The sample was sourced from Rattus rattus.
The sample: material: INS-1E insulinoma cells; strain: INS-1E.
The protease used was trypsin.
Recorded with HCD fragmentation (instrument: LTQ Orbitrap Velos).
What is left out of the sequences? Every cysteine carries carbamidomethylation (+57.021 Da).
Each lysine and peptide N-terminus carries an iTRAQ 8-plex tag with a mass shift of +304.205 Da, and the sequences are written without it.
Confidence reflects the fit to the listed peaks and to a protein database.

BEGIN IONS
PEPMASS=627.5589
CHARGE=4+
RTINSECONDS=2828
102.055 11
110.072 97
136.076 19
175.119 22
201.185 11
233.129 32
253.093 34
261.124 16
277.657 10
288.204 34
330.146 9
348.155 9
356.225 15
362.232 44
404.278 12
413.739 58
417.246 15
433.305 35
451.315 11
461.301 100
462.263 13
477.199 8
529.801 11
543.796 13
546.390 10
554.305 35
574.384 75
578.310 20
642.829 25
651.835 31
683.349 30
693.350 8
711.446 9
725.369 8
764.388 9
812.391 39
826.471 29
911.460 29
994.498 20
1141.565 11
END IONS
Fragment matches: 175.119: y(1) +R; 288.204: y(2) +L; 417.246: y(3) +E; 554.305: y(4) +H; 277.657: y(4)^2+; 683.349: y(5) +E; 812.391: y(6) +E; 911.460: y(7) +V; 362.232: b(1) +G; 461.301: b(2) +V; 574.384: b(3) +I; 711.446: b(4) +H; 356.225: b(4)^2+; 826.471: b(5) +D; 413.739: b(5)^2+; 462.263: b(6)^2+ +P; 543.796: b(7)^2+ +Y; 651.835: b(9)^2+ +SE; 725.369: b(10)^2+ +F; 994.498: y(8)-64; 1141.565: y(9)-64; 578.310: b(8)-18^2+; 642.829: b(9)-18^2+; 433.305: a(2); 546.390: a(3); 233.129: internal-PY-28; 253.093: internal-HD; 261.124: internal-PY; 330.146: internal-PYS-18; 348.155: internal-PYS; 477.199: internal-PYSE; 102.055: immonium E; 110.072: immonium H; 136.076: immonium Y
Sequences that fit:
  GVIHDPYSEFM[Oxidation]VEEHELR, 99%
Mods: oxidation on M11; Calculated mass: 2506.2105 Da; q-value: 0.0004; Observed mass: 2506.206 Da